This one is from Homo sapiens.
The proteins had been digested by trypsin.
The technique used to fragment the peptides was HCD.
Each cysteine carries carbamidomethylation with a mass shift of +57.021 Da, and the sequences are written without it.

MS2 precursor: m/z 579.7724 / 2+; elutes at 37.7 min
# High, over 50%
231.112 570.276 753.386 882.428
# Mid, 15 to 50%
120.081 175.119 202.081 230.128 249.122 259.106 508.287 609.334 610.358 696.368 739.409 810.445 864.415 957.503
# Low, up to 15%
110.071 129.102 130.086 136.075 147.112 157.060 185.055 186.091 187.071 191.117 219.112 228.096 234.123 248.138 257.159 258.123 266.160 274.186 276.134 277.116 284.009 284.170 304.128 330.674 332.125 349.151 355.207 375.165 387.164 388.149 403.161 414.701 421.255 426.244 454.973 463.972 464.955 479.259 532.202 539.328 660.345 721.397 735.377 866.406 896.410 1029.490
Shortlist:
1. Q(deam)FEGSTSFVR | 95%
Mods: deamidation on Q1
Elemental formula: C51H75N13O18
Error: -4.4 ppm
Intensity explained: 47%
Bond coverage: 9 of 9
From protein: Syntaxin-binding protein 6 (STXBP6, Q8NFX7)
Order not shown by the fragments: none
Fragment matches: 175.119: y1, 274.186: y2, 421.255: y3, 508.287: y4, 609.334: y5, 696.368: y6, 753.386: y7, 882.428: y8, 1029.490: y9, 277.116: b2, 257.159: y2-17, 735.377: y7-18, 864.415: y8-18, 259.106: b2-18, 388.149: b3-18, 532.202: b5-18, 249.122: a2, 187.071: int(EG), 120.081: imm F